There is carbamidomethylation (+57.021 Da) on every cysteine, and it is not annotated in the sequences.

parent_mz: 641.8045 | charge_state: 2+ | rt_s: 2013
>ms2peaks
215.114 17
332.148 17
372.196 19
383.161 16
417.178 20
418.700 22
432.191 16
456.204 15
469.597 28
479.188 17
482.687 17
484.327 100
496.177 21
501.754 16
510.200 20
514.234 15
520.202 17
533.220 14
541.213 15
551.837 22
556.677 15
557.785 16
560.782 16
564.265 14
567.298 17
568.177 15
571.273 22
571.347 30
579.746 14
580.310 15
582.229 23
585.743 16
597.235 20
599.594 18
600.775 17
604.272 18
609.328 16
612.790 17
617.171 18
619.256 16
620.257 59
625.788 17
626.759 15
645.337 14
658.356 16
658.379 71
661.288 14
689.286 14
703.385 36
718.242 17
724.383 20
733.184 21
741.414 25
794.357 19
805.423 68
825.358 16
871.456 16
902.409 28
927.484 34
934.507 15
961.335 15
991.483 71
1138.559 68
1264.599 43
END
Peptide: SGFGEM(ox)SSPVIR
Certainty: very high
Modified residues: oxidation on M6
Formula: C54H87N15O19S
Error: -6.1 ppm
Cleavages seen: 6 of 11
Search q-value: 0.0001
From protein: Nuclear pore complex protein (NUP107, E1BDU0)
Location: 4-15
Neutral mass: 1281.594 Da
Peak assignments: 484.33 is y4, 571.35 is y5, 658.38 is y6, 805.42 is y7, 991.48 is y9, 1138.56 is y10, 927.48 is y9-CH4SO, 560.78 is y10-H2O(2+)

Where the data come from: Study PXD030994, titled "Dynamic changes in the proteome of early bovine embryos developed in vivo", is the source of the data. The biological source of the sample is Bos taurus. Protein digestion was performed with trypsin. Acquired on timsTOF Pro.